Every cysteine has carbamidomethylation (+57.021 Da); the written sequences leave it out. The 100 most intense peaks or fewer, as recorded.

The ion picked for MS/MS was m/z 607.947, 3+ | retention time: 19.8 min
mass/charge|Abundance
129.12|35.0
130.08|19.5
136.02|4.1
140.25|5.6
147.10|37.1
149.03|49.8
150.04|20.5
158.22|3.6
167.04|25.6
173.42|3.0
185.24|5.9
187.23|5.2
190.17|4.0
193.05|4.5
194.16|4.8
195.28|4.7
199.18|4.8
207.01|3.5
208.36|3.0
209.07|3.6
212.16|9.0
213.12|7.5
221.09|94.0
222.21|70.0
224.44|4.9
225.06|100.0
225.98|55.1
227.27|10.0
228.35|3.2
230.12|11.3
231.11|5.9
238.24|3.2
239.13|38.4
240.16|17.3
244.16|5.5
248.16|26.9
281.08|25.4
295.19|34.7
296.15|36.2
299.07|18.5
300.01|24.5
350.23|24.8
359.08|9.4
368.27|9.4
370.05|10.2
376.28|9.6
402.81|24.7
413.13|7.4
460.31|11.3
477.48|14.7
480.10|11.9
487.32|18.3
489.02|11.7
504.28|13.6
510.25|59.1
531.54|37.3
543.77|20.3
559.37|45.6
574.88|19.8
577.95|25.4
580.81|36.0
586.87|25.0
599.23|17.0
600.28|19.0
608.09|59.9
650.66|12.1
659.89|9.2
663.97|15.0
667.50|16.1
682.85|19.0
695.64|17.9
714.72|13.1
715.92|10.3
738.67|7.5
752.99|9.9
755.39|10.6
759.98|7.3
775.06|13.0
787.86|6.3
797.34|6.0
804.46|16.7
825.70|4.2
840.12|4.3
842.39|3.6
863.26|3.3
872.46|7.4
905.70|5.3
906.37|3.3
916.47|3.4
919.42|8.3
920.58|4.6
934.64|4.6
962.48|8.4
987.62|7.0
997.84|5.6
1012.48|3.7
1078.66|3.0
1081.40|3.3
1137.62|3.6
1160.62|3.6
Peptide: ETHKM(+15.99)M(+15.99)LDHYQQTK
Confidence: 99%
Mods: oxidation on M5 and oxidation on M6; Calculated mass: 1820.8186 Da; Intensity explained: 23%; Bonds covered: 10 of 13; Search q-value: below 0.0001
Labelled peaks: 129.12 (y1-H2O+); 136.02 (immonium Y); 147.10 (y1+); 230.12 (y2-H2O+); 248.16 (y2+); 350.23 (b3-H2O+); 368.27 (b3+); 376.28 (y3+); 402.81 (y6++); 460.31 (y7++); 487.32 (y4-NH3+); 504.28 (y4+); 531.54 (y12+++); 559.37 (b13+++); 659.89 (b10++); 663.97 (y10++); 667.50 (y5+); 804.46 (y6+); 919.42 (y7+); 920.58 (y7+ M+1)

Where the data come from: This sample is of Mycolicibacterium smegmatis origin. Conditions of this sample: material: whole cells; medium: Middlebrook 7H9; time: mid-exponential phase (OD600 0.8); genotype: wild type. The proteins underwent trypsin digestion. Instrument: Orbitrap Fusion. Fragment tolerance: 0.5 m/z.